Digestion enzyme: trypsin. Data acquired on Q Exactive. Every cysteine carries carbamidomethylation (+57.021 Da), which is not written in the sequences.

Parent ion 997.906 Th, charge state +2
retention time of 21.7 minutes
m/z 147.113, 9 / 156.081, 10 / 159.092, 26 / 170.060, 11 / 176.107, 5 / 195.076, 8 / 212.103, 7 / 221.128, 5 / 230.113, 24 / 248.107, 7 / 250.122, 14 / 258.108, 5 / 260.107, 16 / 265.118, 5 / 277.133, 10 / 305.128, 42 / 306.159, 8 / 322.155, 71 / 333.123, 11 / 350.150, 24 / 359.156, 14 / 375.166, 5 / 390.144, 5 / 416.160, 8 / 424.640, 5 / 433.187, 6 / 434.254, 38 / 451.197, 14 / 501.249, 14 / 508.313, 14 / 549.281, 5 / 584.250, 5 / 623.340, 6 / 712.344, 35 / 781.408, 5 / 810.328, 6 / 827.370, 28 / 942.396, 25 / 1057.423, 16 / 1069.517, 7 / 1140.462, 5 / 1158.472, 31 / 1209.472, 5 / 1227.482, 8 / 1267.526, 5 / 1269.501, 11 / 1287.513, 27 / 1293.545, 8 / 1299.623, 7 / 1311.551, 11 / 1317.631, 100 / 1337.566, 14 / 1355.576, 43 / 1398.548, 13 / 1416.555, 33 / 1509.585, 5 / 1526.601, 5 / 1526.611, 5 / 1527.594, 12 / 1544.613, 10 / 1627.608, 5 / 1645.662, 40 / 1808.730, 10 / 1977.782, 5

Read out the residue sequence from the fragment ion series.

The uncharged mass of the precursor at m/z 997.906 (2+) is 1993.797 Da.

We read the y series from the C-terminus, starting from water plus a proton (19.018):
y1 147.113: +128.095 = K
y3 434.254: +287.141 = a gap that could be M + R, or T + W
y4 549.281: +115.027 = D
y5 712.344: +163.063 = Y
y6 827.370: +115.026 = D
y7 942.396: +115.026 = D
y8 1057.423: +115.027 = D
y9 1158.472: +101.049 = T
y10 1287.513: +129.041 = E
y11 1416.555: +129.042 = E
y12 1544.613: +128.058 = Q
y13 1645.662: +101.049 = T
y14 1808.730: +163.068 = Y
Spacing between the final y ion and MH+: 186.07 = W

Starting from a proton (1.007), the b series reads from the N-terminus:
b2 350.150: +349.143 = a gap that could be W + Y
b3 451.197: +101.047 = T

The steps fix WYTQEETDDDYD(287.141 Da)K, where a mass stands for residues that they leave open.

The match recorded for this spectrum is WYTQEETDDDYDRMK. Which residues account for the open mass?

287.141: RM, 287.142 by calculation
Whole peptide: calculated 1993.800 Da, measured 1993.797.

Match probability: 99%
Annotated peaks: 147.113 = y1+ | 159.092 = immonium W | 212.103 = int TQ-H2O | 230.113 = int TQ | 258.108 = int QE | 265.118 = int YT | 322.155 = a2+ | 350.150 = b2+ | 359.156 = int TQE | 433.187 = b3-H2O+ | 434.254 = y3+ | 451.197 = b3+ | 549.281 = y4+ | 712.344 = y5+ | 827.370 = y6+ | 942.396 = y7+ | 1057.423 = y8+ | 1140.462 = y9-H2O+ | 1158.472 = y9+ | 1269.501 = y10-H2O+ | 1287.513 = y10+ | 1398.548 = y11-H2O+ | 1416.555 = y11+ | 1526.611 = y12-H2O+ | 1527.594 = y12-NH3+ | 1544.613 = y12+ | 1645.662 = y13+ | 1808.730 = y14+